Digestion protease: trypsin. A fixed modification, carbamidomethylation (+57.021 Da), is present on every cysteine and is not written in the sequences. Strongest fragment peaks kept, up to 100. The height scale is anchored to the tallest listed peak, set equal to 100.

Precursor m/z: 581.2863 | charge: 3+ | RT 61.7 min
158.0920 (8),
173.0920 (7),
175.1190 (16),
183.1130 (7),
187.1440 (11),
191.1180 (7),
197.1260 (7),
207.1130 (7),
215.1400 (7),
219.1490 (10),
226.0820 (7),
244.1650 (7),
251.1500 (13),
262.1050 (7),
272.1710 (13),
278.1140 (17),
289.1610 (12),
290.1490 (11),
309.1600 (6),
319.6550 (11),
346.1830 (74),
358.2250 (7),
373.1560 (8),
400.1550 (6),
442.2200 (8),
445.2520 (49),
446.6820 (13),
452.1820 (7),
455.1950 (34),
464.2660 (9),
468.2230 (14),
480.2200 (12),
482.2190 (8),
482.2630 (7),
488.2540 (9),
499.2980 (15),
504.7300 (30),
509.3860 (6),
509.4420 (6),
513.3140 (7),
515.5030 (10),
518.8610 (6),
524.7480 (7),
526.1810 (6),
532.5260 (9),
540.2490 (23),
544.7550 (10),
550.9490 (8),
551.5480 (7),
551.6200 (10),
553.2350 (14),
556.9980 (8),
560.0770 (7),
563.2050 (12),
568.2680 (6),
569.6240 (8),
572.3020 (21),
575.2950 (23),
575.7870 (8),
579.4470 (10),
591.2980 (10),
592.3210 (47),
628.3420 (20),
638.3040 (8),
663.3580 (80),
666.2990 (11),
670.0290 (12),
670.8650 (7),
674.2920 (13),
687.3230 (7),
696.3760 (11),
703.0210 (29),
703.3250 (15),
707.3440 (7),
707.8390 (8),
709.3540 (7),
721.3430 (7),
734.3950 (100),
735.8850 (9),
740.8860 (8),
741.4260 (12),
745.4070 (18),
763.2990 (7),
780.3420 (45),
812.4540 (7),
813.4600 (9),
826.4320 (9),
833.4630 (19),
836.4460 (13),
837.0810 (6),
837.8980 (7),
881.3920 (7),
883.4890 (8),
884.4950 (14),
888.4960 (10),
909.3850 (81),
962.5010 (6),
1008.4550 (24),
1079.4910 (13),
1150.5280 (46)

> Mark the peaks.
175.1190 [y1], 289.1610 [y3], 346.1830 [y4], 445.2520 [y5], 592.3210 [y6], 663.3580 [y7], 734.3950 [y8], 833.4630 [y9], 962.5010 [y10], 251.1500 [b2], 480.2200 [b4], 666.2990 [b5], 780.3420 [b6], 909.3850 [b7], 455.1950 [b7 2+], 1008.4550 [b8], 504.7300 [b8 2+], 1079.4910 [b9], 540.2490 [b9 2+], 1150.5280 [b10], 158.0920 [y1-NH3], 575.2950 [y6-NH3], 446.6820 [b7-NH3 2+], 638.3040 [a5], 881.3920 [a7], 290.1490 [internal-AAF]

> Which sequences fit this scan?
#1 HLNDWNEVAAFVGGGR	99%

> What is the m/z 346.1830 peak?
The peak at m/z 346.1830 belongs to y4, i.e. the last 4 residues (GGGR), charge 1+.

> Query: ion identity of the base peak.
m/z 734.3950 is assigned as y8, that is, the last 8 residues (AAFVGGGR), charge 1+.